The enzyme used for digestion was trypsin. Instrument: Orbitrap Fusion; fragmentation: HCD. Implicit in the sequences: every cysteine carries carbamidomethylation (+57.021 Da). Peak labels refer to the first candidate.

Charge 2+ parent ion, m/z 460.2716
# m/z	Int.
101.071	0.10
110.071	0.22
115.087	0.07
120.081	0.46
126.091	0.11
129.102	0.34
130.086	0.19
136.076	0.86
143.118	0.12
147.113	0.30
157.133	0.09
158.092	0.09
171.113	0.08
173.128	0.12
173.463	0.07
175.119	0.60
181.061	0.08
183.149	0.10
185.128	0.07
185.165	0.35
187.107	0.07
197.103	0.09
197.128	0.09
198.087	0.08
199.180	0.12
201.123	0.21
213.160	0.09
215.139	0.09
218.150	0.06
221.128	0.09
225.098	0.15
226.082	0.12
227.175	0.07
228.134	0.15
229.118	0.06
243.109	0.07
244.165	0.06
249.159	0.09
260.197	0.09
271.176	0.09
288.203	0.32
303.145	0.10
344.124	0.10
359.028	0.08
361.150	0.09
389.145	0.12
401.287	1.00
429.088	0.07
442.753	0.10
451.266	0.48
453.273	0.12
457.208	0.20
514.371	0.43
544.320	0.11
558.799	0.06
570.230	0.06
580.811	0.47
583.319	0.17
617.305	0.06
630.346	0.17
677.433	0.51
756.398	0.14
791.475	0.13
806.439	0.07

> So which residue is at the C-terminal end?
R, arginine.

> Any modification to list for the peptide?
None.

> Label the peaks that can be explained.
a1 101.071
immonium Y 136.076
y1-NH3 158.092
y1 175.119
IL-CO internal 199.180
b2-H2O 225.098
b2-NH3 226.082
IL internal 227.175
b2 243.109
y2-NH3 271.176
y2 288.203
b3-NH3 389.145
y3 401.287
precursor-H2O++ 451.266
y4 514.371
y5 677.433
y6 791.475

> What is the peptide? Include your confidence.
QNYILLR
Confidence: secure

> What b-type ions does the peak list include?
b2.